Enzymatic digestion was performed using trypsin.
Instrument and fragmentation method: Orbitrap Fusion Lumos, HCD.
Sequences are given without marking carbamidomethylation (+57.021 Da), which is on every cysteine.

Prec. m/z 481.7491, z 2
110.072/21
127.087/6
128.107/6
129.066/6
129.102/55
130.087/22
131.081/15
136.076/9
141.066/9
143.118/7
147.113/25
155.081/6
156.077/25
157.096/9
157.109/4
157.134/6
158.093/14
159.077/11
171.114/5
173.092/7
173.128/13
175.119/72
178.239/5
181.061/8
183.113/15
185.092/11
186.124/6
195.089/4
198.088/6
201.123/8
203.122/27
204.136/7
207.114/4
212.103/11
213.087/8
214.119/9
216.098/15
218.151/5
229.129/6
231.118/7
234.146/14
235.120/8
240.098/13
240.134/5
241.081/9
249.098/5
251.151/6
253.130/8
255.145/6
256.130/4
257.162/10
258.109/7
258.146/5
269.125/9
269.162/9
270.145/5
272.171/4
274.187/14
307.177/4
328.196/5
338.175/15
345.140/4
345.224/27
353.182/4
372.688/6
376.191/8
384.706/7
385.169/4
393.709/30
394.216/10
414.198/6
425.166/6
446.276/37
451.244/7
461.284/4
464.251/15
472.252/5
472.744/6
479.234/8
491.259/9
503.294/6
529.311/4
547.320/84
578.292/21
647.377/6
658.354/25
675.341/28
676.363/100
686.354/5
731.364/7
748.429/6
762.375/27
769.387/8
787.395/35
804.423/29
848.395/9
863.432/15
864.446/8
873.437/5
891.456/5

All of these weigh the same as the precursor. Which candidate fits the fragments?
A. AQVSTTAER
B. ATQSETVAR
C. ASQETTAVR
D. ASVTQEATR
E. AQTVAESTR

(C)

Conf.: near certain
What each peak is: 131.081 -> a2, 141.066 -> b2-18, 143.118 -> int(AV-28), 155.081 -> int(TA-18), 157.109 -> y1-18, 158.093 -> y1-17, 159.077 -> b2, 171.114 -> int(AV), 173.092 -> int(TA), 175.119 -> y1, 198.088 -> int(SQ-18), 216.098 -> int(SQ), 240.098 -> int(QE-18), 257.162 -> y2-17, 258.109 -> int(QE), 269.125 -> b3-18, 274.187 -> y2, 328.196 -> y3-17, 345.140 -> int(SQE), 345.224 -> y3, 393.709 -> y7-18(2+), 446.276 -> y4, 472.744 -> precursor-18(2+), 529.311 -> y5-18, 547.320 -> y5, 658.354 -> y6-18, 676.363 -> y6, 787.395 -> y7-17, 804.423 -> y7, 873.437 -> y8-18, 891.456 -> y8